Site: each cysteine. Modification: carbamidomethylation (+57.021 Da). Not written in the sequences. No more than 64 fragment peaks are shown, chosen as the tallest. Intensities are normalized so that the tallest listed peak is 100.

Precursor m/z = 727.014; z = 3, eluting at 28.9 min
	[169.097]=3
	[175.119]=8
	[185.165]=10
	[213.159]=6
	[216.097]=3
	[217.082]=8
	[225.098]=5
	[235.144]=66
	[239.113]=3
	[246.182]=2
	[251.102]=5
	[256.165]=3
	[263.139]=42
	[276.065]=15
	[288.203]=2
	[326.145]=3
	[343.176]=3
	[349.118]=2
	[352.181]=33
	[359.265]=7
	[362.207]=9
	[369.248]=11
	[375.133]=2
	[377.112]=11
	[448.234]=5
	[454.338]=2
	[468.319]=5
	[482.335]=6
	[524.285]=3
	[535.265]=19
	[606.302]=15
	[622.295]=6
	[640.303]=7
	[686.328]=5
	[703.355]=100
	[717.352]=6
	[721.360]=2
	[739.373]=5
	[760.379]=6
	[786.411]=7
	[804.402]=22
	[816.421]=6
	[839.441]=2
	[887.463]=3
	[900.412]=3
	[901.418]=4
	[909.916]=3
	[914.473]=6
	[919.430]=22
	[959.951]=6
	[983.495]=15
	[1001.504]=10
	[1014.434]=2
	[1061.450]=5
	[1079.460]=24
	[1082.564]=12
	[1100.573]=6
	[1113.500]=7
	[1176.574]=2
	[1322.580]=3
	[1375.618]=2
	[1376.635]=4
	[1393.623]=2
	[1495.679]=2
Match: YVVVSHTAGSVCDTPASCLR (99%)
Modifications: only the fixed ones | Chemical formula: C91H147N27O31S2 | Share of listed intensity explained: 79%
Assignments:
175.119: y1
288.203: y2
448.234: y3
535.265: y4
606.302: y5
703.355: y6
352.181: y6++
804.402: y7
919.430: y8
1079.460: y9
1322.580: y12
1393.623: y13
263.139: b2
362.207: b3
786.411: b7
914.473: b9
1001.504: b10
1100.573: b11
1375.618: b13
686.328: y6-NH3
343.176: y6-H2O++
901.418: y8-H2O
1061.450: y9-H2O
900.412: y17-H2O++
839.441: b8-H2O
983.495: b10-H2O
1082.564: b11-H2O
235.144: a2
169.097: int PA
216.097: int AGS
217.082: int DT
225.098: int SH
239.113: int HT
276.065: int CD
326.145: int SHT
375.133: int VCD
377.112: int CDT

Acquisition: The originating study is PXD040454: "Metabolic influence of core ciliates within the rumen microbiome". The specimen is from Capra hircus. Sample conditions: material: rumen fluid. Proteolysis was carried out with trypsin. Acquisition was done on Q Exactive HF.